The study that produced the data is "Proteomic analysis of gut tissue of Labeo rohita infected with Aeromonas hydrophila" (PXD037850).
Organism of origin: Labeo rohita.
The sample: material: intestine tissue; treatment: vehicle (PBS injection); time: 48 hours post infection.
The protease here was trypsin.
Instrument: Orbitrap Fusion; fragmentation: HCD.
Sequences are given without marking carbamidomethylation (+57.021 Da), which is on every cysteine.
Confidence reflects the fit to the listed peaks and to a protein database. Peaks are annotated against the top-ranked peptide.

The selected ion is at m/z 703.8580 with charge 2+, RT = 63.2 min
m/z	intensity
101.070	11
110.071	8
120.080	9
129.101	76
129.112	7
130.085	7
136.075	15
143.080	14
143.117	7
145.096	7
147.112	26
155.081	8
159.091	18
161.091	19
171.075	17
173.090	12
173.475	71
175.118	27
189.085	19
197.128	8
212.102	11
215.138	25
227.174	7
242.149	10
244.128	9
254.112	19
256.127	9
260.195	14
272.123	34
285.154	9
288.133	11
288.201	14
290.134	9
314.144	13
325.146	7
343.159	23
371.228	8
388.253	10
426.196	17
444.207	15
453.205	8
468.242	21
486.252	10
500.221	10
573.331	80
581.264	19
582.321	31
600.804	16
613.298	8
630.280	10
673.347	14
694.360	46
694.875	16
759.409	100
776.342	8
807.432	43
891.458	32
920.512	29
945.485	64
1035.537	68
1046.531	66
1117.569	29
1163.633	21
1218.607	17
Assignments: Q immonium = 101.070; y1-18 = 129.101; y1-17 = 130.085; internal TA-28 = 145.096; y1 = 147.112; internal TA-18 = 155.081; W immonium = 159.091; a2 = 161.091; b2-18 = 171.075; internal TA = 173.090; b2 = 189.085; internal QI = 242.149; y2 = 260.195; b3-18 = 272.123; internal TW = 288.133; b3 = 290.134; internal GQQ = 314.144; b4-18 = 343.159; y3-17 = 371.228; y3 = 388.253; b5-18 = 444.207; internal WGQQ = 500.221; y5 = 573.331; y10-18(2+) = 600.804; b6-18 = 630.280; y6 = 759.409; y7 = 945.485; y8 = 1046.531; y9 = 1117.569; y10 = 1218.607
Best match: TSTATWWGQQIK [very high, 99%]
Modifications: none
Elemental formula: C64H95N17O19
Cleavages seen: 9 of 11
Precursor neutral mass: 1405.701 Da
Order not shown by the fragments: T1-S2, G8-Q9